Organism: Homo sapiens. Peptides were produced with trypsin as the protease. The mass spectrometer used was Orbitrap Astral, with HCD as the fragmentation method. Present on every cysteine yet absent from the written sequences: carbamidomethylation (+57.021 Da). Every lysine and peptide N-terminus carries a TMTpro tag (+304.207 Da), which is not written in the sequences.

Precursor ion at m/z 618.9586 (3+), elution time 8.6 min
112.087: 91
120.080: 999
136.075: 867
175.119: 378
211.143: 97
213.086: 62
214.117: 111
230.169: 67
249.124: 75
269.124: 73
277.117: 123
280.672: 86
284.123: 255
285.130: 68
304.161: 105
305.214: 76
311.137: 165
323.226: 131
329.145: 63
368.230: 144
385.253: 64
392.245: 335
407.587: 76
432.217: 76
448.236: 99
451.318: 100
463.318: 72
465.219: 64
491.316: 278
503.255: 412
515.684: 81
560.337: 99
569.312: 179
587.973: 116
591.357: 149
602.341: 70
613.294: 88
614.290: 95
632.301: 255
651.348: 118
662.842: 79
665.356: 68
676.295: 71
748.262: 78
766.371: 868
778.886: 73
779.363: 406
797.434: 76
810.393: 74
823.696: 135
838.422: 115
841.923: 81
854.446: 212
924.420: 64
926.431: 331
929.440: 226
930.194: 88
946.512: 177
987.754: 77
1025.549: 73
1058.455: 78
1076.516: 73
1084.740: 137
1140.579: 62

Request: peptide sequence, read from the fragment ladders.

A precursor at m/z 618.9586 with charge 3+ means a neutral mass of 1853.854 Da.

y ions: C-terminus first, starting mass water plus a proton (19.018):
y1 175.119: +156.101 = R
y2 304.161: +129.042 = E
y3 432.217: +128.056 = Q
y4 503.255: +71.038 = A
y5 632.301: +129.046 = E
y6 779.363: +147.062 = F
y7 926.431: +147.068 = F
Step from the final y ion to the whole peptide (MH+): 928.43 = a gap, not read here

Take a proton (1.007) as the start and read the b series from the N-terminus:
b1 392.245: +391.238 = S with the terminal +304.21
b2 491.316: +99.071 = V
b3 651.348: +160.032 = C(+57.02)
b4 766.371: +115.023 = D
b5 929.440: +163.069 = Y
b6 1076.516: +147.076 = F

Record: peptide SVCDYFFEAQER, matched; mass 1853.858 Da, calculated.

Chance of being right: 99%
Interpreted peaks:
y1	175.119
y2	304.161
y3	432.217
y4	503.255
y5	632.301
y6	779.363
y7	926.431
b1	392.245
b2	491.316
b3	651.348
b4	766.371
b5	929.440
b6	1076.516
y5-H2O	614.290
a2	463.318
prec-NH3³⁺	613.294
int. FE-CO	249.124
int. FE	277.117
int. YF	311.137
int. EAQ	329.145
Imm-R-NH3	112.087
Imm-F	120.080
Imm-Y	136.075
cleaved tag	305.214